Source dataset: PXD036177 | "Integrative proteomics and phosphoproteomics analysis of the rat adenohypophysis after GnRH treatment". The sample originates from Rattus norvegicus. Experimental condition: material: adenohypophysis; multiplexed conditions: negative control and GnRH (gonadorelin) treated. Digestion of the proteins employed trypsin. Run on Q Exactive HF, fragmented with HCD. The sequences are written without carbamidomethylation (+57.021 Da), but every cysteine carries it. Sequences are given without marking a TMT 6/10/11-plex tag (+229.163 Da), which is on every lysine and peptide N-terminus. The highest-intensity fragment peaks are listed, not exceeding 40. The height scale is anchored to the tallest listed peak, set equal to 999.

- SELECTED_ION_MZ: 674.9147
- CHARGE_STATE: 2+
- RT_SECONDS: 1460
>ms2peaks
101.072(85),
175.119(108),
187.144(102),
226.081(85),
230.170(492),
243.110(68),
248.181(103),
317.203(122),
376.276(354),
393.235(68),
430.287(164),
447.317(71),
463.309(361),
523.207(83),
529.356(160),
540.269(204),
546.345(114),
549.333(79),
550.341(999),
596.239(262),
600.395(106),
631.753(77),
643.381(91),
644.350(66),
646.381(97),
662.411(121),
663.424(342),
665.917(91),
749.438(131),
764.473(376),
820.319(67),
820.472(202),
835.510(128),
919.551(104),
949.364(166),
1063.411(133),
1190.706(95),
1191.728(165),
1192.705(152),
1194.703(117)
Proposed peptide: SLVASGGTAK
Reliability: 0.99
Chemical formula: C53[13C]8H107N13[15N]2O18; Calculated monoisotopic mass: 1347.8128 Da; Matched intensity: 31%; From protein: Bifunctional purine biosynthesis protein ATIC (Atic, O35567); Location: 30-39; Measured neutral mass: 1347.815 Da; Order not shown by the fragments: G6-T8
Ion assignments: 230.170 -> cleaved tag; 317.203 -> b1; 376.276 -> y1; 430.287 -> b2; 447.317 -> y2; 529.356 -> b3; 600.395 -> b4; 662.411 -> y5; 665.917 -> prec-H2O++; 749.438 -> y6; 820.472 -> y7; 919.551 -> y8